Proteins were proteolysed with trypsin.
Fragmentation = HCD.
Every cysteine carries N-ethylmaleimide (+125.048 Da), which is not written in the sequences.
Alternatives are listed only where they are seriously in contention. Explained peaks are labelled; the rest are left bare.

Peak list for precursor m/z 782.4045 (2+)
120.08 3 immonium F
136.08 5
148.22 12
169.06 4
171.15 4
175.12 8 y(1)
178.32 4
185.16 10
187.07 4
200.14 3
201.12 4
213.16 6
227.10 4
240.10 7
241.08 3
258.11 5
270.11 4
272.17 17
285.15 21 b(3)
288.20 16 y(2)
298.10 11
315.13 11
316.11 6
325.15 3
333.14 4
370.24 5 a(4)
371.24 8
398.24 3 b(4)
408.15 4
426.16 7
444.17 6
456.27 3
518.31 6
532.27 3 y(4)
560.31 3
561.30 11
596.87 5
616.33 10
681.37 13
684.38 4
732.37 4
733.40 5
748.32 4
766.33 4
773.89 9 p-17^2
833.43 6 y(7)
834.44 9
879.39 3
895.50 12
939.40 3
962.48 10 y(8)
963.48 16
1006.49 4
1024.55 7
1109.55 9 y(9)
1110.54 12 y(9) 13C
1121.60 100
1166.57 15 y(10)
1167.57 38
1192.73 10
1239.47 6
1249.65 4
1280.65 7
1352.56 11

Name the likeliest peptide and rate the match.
{"LGNLGFETTVEDIR": "confident"}

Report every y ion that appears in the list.
y1, y2, y4, y7, y8, y9 and y10.

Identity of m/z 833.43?
The ion y(7) gives the peak at m/z 833.43; it corresponds to the last 7 residues (TTVEDIR), charge 1+.

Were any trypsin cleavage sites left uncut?
No missed sites.

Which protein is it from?
RNP24 (Rt10032_c05g2304, A0A511KD37, Rhodotorula toruloides), residues 308 to 321; the same sequence is also encoded elsewhere (other genes: 2).